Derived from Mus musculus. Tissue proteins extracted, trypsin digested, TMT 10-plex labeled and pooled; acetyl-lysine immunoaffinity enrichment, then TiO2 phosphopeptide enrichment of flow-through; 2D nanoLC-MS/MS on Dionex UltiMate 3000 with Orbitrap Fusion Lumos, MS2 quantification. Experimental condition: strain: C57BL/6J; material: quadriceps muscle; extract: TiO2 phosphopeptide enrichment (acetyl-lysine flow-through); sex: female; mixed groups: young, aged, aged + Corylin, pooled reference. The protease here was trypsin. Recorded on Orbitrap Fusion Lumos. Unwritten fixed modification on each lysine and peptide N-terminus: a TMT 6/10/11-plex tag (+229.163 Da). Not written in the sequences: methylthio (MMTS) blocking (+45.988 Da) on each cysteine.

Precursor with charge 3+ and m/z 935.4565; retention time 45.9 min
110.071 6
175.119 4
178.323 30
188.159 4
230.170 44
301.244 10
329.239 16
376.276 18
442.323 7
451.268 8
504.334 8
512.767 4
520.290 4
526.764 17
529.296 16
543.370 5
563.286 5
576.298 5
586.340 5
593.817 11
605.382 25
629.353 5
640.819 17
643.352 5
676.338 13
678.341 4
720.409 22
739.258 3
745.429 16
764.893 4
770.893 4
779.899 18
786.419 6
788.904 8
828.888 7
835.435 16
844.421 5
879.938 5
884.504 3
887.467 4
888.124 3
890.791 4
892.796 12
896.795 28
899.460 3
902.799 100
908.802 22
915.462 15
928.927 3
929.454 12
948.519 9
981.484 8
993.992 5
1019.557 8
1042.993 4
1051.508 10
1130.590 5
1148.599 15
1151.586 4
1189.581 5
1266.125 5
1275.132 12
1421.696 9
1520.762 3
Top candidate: VITSDRSS(ph)EVGTDEALDDTQK
Reliability: favoured
Alternative assignments: VITSDRS(ph)SEVGTDEALDDTQK (outside chance)
Positional isomers that this scan does not fully resolve.
Measured neutral mass: 2803.348 Da
Peaks accounted for, taking the likeliest candidate:
110.071 6 none
175.119 4 none
178.323 30 none
188.159 4 none
230.170 44 whole tag
301.244 10 a1+
329.239 16 b1+
376.276 18 y1+
442.323 7 b2+
451.268 8 b6++
504.334 8 y2+
512.767 4 none
520.290 4 none
526.764 17 none
529.296 16 b8-H3PO4++
543.370 5 b3+
563.286 5 none
576.298 5 none
586.340 5 none
593.817 11 b9-H3PO4++
605.382 25 y3+
629.353 5 none
640.819 17 none
643.352 5 b10-H3PO4++
676.338 13 none
678.341 4 none
720.409 22 y4+
739.258 3 none
745.429 16 b5+
764.893 4 none
770.893 4 none
779.899 18 b13-H3PO4++
786.419 6 none
788.904 8 none
828.888 7 b13++
835.435 16 y5+
844.421 5 b14-H3PO4++
879.938 5 b15-H3PO4++
884.504 3 b6-NH3+
887.467 4 none
888.124 3 none
890.791 4 none
892.796 12 none
896.795 28 none
899.460 3 none
902.799 100 parent-H3PO4+++
908.802 22 none
915.462 15 none
928.927 3 b15++
929.454 12 parent-H2O+++
948.519 9 y6+
981.484 8 y16-H3PO4++
993.992 5 b17-H3PO4++
1019.557 8 y7+
1042.993 4 none
1051.508 10 b18-H3PO4++
1130.590 5 y8-H2O+
1148.599 15 y8+
1151.586 4 none
1189.581 5 y20-H3PO4++
1266.125 5 none
1275.132 12 none
1421.696 9 y11+
1520.762 3 y12+